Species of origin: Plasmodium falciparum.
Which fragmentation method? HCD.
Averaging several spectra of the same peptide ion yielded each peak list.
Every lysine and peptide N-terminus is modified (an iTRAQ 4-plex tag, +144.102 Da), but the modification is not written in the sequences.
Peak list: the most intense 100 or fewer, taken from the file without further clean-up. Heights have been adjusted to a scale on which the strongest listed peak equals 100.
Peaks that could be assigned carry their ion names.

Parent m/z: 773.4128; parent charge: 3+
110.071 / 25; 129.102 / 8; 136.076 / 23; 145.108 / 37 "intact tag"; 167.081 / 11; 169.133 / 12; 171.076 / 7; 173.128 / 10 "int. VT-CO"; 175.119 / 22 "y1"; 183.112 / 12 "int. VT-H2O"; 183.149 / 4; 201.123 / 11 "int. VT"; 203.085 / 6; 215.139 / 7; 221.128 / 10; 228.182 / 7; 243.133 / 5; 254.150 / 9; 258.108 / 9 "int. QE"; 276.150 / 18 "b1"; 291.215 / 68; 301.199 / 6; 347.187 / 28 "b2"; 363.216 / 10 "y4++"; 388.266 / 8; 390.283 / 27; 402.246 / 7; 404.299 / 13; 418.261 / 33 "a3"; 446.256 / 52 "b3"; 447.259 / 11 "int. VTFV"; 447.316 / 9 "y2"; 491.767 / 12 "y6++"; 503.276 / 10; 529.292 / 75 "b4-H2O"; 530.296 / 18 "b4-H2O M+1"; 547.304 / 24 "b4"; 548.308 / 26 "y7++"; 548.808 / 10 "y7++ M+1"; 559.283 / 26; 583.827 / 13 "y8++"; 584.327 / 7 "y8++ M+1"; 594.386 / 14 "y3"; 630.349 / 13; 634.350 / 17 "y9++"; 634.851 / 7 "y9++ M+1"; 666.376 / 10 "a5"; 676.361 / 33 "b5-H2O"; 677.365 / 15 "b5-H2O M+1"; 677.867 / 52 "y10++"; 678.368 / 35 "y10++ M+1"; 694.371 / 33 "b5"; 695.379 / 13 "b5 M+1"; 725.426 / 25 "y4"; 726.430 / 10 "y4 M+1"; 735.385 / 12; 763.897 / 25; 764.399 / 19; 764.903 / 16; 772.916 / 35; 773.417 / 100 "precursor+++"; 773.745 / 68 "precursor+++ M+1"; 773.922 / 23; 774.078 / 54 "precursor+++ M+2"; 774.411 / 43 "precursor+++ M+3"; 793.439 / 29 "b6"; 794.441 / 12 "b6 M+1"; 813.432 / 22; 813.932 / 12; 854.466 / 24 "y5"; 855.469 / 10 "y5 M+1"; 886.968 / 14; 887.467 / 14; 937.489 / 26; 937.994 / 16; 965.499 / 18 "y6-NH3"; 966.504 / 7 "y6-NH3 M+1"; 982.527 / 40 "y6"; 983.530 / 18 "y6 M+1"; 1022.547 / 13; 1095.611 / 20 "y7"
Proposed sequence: MAVTFVGNSTAIQEMFKR
Estimated probability: 99%
Calculated mass: 2317.2166 Da
Share of listed intensity explained: 67%
Backbone bonds with an ion: 16 of 17
Source protein: Tubulin beta chain (PF10_0084, Q7KQL5)
Residues: 363-380
Organism: Plasmodium falciparum
Order taken from the database: G7-N8